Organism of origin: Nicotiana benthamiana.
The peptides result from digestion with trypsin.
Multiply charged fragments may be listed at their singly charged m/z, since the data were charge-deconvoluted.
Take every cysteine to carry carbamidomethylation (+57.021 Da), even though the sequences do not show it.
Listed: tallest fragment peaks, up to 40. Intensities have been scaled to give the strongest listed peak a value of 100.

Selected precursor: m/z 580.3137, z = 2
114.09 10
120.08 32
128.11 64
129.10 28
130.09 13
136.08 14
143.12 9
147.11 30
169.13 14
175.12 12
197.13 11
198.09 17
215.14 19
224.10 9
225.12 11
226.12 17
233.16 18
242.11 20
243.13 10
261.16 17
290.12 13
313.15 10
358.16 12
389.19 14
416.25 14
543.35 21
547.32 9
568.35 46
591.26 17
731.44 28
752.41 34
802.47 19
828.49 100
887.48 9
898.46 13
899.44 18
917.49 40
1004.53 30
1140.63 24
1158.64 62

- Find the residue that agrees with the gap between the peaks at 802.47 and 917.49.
  A difference of 115.02 is observed; it matches aspartate (D), residue mass 115.03.

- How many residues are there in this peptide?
  Peptide length = 11 residues.

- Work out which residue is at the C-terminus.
  Lysine, written K.

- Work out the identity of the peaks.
  147.11 -> y1; 543.35 -> y5; 731.44 -> y7; 802.47 -> y8; 917.49 -> y9; 1004.53 -> y10; 243.13 -> b2; 358.16 -> b3; 129.10 -> y1-18; 130.09 -> y1-17; 225.12 -> b2-18; 128.11 -> a1; 215.14 -> a2

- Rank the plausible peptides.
  (+42.01)-LSDASTPVSIK 85%

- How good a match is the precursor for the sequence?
  Referenced to the computed m/z of 580.3139, the error is -0.3 ppm.